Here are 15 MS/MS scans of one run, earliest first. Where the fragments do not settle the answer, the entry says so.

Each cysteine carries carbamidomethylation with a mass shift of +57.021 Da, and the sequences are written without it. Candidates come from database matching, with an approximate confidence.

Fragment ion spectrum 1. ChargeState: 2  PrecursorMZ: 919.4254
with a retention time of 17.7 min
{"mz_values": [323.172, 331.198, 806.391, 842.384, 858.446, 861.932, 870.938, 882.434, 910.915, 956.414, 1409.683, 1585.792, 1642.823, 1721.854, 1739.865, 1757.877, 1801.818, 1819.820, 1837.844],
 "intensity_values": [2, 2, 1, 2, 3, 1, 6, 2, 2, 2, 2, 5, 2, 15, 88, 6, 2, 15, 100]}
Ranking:
1) PGPASSATNVGASSRS[+79.9663]PSK (0.55)
2) PGPASSATNVGAS[+79.9663]SRSPSK (0.15)
3) PGPASSATNVGASS[+79.9663]RSPSK (0.15)
Identified fragments (first sequence):
y3 331.198
y9 956.414
y17 2+ 842.384
b4 323.172
b10 882.434
y9-H3PO4 858.446
y17-H3PO4 1585.792
y18-H3PO4 1642.823
b16-H3PO4 1409.683
precursor-NH3 2+ 910.915
precursor 1837.844

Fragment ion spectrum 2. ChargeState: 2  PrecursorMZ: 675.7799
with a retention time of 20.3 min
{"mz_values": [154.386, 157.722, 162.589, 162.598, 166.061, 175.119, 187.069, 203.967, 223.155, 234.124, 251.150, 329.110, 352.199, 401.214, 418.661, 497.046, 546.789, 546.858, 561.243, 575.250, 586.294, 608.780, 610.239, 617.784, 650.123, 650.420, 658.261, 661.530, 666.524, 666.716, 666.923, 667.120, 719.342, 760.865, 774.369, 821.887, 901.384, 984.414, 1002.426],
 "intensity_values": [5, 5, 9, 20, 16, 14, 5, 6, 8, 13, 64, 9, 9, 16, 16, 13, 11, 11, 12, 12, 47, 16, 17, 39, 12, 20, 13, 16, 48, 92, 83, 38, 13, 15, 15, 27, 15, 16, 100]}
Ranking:
1) LHTS[+79.9663]MDGQPER (0.99)
Identified fragments:
y1 175.119
y3 401.214
y5 586.294
b2 251.150
b3 352.199
y8-H3PO4 901.384
y9-H3PO4 1002.426
a2 223.155

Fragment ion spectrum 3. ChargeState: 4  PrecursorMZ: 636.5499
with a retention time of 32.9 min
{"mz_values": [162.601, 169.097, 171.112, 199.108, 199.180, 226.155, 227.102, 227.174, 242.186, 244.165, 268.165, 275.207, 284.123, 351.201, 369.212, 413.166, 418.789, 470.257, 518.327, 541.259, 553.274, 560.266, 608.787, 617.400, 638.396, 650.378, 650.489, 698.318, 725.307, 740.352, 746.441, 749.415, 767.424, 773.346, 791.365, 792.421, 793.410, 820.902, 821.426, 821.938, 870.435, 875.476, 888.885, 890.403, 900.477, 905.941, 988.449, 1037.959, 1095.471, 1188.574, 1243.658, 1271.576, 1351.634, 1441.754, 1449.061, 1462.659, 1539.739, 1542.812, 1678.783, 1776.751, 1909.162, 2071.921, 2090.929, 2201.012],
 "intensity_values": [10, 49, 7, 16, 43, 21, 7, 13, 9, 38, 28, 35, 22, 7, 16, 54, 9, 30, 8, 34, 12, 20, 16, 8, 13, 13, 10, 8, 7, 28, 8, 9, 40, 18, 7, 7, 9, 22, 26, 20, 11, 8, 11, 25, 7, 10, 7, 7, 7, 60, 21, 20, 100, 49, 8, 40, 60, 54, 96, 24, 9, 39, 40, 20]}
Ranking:
1) LLKPGEEPTEYT[+79.9663]DDEEVKDKK (0.95)
Identified fragments:
y2 275.207
y4 518.327
y5 617.400
y6 746.441
y7 875.476
y9 2+ 553.274
y11 2+ 725.307
y14 1776.751
y14 2+ 888.885
b2 227.174
b6 638.396
b7 767.424
y10-H3PO4 1188.574
y11-H3PO4 1351.634
y13-H3PO4 2+ 791.365
y14-H3PO4 1678.783
y18-H3PO4 2090.929
b7-H2O 749.415
a2 199.180
int PGE 284.123
int PGEE 413.166

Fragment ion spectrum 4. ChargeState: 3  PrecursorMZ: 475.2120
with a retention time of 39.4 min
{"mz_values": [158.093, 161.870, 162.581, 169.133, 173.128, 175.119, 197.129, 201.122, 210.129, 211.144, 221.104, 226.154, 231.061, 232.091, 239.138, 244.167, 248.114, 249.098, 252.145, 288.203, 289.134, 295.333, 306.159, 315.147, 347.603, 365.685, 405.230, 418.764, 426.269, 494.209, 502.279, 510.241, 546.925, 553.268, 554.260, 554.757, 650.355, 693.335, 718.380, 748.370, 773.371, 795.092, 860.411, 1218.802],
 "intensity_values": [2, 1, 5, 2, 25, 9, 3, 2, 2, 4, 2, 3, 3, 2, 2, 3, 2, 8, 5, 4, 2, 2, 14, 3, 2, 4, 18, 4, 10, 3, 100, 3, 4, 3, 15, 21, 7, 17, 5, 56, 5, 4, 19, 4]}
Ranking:
1) SIQHSAS[+79.9663]MPVMR (0.98)
Identified fragments:
y1 175.119
y2 306.159
y3 405.230
y4 502.279
b2 201.122
b5 553.268
y1-NH3 158.093
y2-NH3 289.134
y7-H3PO4 773.371
y8-H3PO4 860.411
b7-H3PO4 693.335
a2 173.128
int PV-CO 169.133
int PV 197.129

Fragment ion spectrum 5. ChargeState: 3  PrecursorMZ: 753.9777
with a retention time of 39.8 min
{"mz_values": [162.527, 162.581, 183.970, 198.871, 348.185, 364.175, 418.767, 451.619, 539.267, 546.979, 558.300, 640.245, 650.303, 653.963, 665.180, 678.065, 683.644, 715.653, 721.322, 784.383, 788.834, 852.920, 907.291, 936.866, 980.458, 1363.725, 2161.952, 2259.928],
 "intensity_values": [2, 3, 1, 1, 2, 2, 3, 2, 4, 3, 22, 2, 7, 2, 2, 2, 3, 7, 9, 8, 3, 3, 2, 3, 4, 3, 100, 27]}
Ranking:
1) DSGS[+79.9663]EHGGFATGPGPMHPGAASR (0.70)
2) DS[+79.9663]GSEHGGFATGPGPMHPGAASR (0.20)
Identified fragments (first sequence):
y6 558.300
y7 2+ 348.185
y10 980.458
y11 2+ 539.267
y17 2+ 784.383
y18 2+ 852.920
precursor-H3PO4 3+ 721.322
precursor 2259.928

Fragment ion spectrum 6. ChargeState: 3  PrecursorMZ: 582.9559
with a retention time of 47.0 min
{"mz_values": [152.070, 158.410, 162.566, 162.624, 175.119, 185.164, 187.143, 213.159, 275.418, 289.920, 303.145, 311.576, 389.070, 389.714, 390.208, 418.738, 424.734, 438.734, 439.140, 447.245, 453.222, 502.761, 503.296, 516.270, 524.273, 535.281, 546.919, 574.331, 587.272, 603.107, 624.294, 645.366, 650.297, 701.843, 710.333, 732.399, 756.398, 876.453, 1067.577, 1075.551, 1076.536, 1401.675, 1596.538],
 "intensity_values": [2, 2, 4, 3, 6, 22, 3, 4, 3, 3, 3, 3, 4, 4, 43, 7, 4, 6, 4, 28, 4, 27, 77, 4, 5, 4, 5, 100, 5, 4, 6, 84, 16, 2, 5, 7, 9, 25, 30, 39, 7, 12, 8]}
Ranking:
1) VLQHSIS[+79.9663]EQAALSQR (0.60)
2) VLQHS[+79.9663]ISEQAALSQR (0.35)
Identified fragments (first sequence):
y1 175.119
y3 390.208
y4 503.296
y5 574.331
y6 645.366
b2 213.159
b10 2+ 587.272
y7-NH3 756.398
b8-H3PO4 876.453
b8-H3PO4 2+ 438.734
b9-H3PO4 2+ 502.761
b10-H3PO4 1075.551
a2 185.164

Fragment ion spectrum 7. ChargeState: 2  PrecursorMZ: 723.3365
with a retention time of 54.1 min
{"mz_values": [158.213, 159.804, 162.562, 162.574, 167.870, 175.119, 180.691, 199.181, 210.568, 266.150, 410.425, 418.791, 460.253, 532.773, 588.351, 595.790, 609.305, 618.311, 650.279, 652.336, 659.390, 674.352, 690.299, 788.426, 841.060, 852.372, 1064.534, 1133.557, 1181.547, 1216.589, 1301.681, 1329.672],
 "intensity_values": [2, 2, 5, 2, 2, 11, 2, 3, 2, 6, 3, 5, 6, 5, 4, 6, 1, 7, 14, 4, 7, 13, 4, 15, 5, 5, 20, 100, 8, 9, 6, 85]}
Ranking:
1) ITS[+79.9663]FEEAKGLDR (0.90)
2) IT[+79.9663]SFEEAKGLDR (0.10)
Identified fragments (first sequence):
y1 175.119
y4 460.253
y5 588.351
y6 659.390
y7 788.426
y9 1064.534
y9 2+ 532.773
y10-H3PO4 1133.557
precursor-H3PO4 2+ 674.352

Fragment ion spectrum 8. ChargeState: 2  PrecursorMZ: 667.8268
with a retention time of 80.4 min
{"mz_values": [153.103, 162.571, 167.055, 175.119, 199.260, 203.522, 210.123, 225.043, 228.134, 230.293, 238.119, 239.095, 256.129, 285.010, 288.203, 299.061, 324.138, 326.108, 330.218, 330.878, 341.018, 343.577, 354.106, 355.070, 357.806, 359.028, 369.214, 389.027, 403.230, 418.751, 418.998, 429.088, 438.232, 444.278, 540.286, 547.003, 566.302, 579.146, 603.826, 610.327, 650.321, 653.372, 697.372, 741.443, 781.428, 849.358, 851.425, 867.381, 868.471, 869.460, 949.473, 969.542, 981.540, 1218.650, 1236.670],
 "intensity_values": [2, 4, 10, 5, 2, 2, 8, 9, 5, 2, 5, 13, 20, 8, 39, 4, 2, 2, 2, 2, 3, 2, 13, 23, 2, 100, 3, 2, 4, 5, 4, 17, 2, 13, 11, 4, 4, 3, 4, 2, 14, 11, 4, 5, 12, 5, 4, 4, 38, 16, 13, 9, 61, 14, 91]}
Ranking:
1) S[+79.9663]SVLSQLHDIR (0.75)
2) SS[+79.9663]VLSQLHDIR (0.20)
Identified fragments (first sequence):
y1 175.119
y2 288.203
y3 403.230
y4 540.286
y5 653.372
y6 781.428
y7 868.471
y8 981.540
b3 354.106
y7-NH3 851.425
b3-H3PO4 256.129
b4-H3PO4 369.214
b9-H3PO4 949.473
a3 326.108

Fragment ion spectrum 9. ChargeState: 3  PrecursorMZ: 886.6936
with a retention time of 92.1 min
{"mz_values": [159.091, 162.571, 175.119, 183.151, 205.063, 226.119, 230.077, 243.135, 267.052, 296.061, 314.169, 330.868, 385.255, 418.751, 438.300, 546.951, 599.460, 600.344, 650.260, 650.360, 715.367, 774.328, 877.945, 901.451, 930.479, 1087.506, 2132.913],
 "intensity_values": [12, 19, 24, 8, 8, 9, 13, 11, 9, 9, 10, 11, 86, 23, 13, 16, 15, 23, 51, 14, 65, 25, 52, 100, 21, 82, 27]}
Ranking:
1) IADCS[+79.9663]VQTDEEDQGEWDSQPIR (0.65)
2) IADCSVQT[+79.9663]DEEDQGEWDSQPIR (0.25)
Identified fragments (first sequence):
y1 175.119
y3 385.255
y5 600.344
y6 715.367
y7 901.451
y9 1087.506
int QP 226.119
imm. W 159.091

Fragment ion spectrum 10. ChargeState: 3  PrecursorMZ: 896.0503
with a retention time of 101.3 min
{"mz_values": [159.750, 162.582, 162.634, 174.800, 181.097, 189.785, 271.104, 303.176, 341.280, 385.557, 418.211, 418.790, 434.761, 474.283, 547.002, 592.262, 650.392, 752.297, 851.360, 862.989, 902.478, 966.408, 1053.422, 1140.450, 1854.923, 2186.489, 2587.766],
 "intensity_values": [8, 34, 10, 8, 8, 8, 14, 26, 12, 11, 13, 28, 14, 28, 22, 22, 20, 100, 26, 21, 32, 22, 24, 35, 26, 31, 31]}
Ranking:
1) FAVRPLSMSQS[+79.9663]FDSSDVCSSDGAR (0.45)
2) FAVRPLSMS[+79.9663]QSFDSSDVCSSDGAR (0.30)
3) FAVRPLS[+79.9663]MSQSFDSSDVCSSDGAR (0.10)
Identified fragments (first sequence):
y3 303.176
y4 418.211
y6 592.262
y7 752.297
y8 851.360
y9 966.408
y10 1053.422
y11 1140.450
b4 474.283
b8 902.478

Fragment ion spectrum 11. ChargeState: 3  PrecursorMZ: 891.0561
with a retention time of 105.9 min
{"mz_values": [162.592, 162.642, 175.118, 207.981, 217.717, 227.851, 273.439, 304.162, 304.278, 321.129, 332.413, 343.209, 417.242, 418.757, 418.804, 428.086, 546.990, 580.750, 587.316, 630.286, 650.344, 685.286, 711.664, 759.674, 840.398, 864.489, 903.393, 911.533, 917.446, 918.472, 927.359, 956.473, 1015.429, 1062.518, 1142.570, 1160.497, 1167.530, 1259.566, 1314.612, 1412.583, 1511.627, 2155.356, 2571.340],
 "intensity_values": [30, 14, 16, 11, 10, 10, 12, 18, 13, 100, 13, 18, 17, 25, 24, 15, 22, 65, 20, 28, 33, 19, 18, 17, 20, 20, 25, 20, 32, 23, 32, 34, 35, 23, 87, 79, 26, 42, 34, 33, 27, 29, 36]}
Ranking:
1) MQREEASAQEVFSYAQMS[+79.9663]TLER (0.65)
2) MQREEASAQEVFSYAQMST[+79.9663]LER (0.25)
Identified fragments (first sequence):
y1 175.118
y2 304.162
y3 417.242
y5 685.286
y8 1015.429
y11 1412.583
b8 903.393
b10 1160.497
b10 2+ 580.750
b11 1259.566
b11 2+ 630.286
y5-H3PO4 587.316
y7-NH3 927.359
y8-H3PO4 917.446
y10-H3PO4 1167.530
y11-H3PO4 1314.612

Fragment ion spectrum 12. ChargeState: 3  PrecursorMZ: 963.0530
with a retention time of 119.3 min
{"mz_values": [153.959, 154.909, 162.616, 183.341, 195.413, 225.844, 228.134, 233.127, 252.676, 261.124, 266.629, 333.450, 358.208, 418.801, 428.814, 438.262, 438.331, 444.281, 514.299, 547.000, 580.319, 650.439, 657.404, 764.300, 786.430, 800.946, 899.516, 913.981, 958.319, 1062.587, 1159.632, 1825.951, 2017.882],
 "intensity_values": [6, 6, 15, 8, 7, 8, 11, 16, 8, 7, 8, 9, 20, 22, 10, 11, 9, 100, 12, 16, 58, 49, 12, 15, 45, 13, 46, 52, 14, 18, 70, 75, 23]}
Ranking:
1) KQGSIDS[+79.9663]DMEDS[+79.9663]DCPYIENVPSIK (0.75)
2) KQGS[+79.9663]IDS[+79.9663]DMEDSDCPYIENVPSIK (0.05)
3) KQGS[+79.9663]IDSDMEDS[+79.9663]DCPYIENVPSIK (0.05)
Identified fragments (first sequence):
y4 444.281
y6 657.404
y7 786.430
y8 899.516
y9 1062.587
y10 1159.632
y10 2+ 580.319
b5 514.299
int PY-CO 233.127
int PY 261.124

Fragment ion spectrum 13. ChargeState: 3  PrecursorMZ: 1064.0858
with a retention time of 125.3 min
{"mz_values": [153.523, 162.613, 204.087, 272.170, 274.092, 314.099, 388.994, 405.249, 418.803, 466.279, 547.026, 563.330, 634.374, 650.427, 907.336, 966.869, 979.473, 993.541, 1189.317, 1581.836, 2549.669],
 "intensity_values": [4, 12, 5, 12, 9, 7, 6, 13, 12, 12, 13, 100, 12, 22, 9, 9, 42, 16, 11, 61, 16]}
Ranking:
1) DCEPFFESDGEEESTDGS[+79.9663]LSEEAPPPPR (0.15)
2) DCEPFFESDGEEES[+79.9663]TDGSLSEEAPPPPR (0.15)
3) DCEPFFES[+79.9663]DGEEESTDGSLSEEAPPPPR (0.15)
4) DCEPFFESDGEEEST[+79.9663]DGSLSEEAPPPPR (0.10)
Identified fragments (first sequence):
y2 272.170
y4 466.279
y5 563.330
y6 634.374
y9 979.473
b7-H2O 907.336

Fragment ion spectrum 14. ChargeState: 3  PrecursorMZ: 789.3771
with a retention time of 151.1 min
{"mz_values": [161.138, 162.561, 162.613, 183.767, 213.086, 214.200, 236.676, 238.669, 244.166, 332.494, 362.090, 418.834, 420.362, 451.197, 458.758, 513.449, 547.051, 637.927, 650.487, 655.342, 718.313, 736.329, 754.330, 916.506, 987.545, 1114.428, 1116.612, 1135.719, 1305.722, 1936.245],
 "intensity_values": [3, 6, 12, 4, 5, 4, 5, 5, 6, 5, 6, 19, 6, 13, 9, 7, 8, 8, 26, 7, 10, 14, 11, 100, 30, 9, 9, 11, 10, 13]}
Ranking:
1) SGPSSAPST[+79.9663]PLSTEAPDFLSLPK (0.15)
2) S[+79.9663]GPSSAPSTPLSTEAPDFLSLPK (0.10)
3) SGPSSAPS[+79.9663]TPLSTEAPDFLSLPK (0.10)
4) SGPSSAPSTPLS[+79.9663]TEAPDFLSLPK (0.05)
Identified fragments (first sequence):
y2 244.166
y8 916.506
y8 2+ 458.758
y9 987.545
b9-H3PO4 754.330
int PD 213.086

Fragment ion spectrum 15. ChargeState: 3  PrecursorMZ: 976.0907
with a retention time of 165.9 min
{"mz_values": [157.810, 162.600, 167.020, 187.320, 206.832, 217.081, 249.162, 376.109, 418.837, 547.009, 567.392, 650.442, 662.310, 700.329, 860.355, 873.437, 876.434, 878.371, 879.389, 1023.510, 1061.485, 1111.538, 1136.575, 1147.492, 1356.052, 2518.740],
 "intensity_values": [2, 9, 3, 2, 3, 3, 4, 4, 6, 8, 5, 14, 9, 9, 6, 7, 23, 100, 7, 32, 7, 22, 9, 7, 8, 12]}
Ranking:
1) MLSEGS[+79.9663]ICEMNLESELFTLQDSNAK (0.40)
2) MLS[+79.9663]EGSICEMNLESELFTLQDSNAK (0.35)
3) MLSEGSICEMNLES[+79.9663]ELFTLQDSNAK (0.10)
Identified fragments (first sequence):
y6 662.310
y8 876.434
y9 1023.510
y10 1136.575
b7-H3PO4 700.329
b8-H3PO4 860.355

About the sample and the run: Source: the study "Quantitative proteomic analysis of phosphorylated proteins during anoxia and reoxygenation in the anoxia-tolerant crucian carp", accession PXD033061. The sample comes from Carassius carassius. The study asks how protein phosphorylation in the brain and liver of the anoxia-tolerant crucian carp changes during anoxia and reoxygenation. Fish were kept 5 days in normoxia, 5 days in anoxia, or 5 days in anoxia followed by 1 day of reoxygenation, and phosphopeptides were quantified label-free. This deposit holds only brain runs. Sample conditions: material: brain; extract: phosphopeptides (TiO2 enrichment). For digestion, trypsin was used. Run on Q Exactive.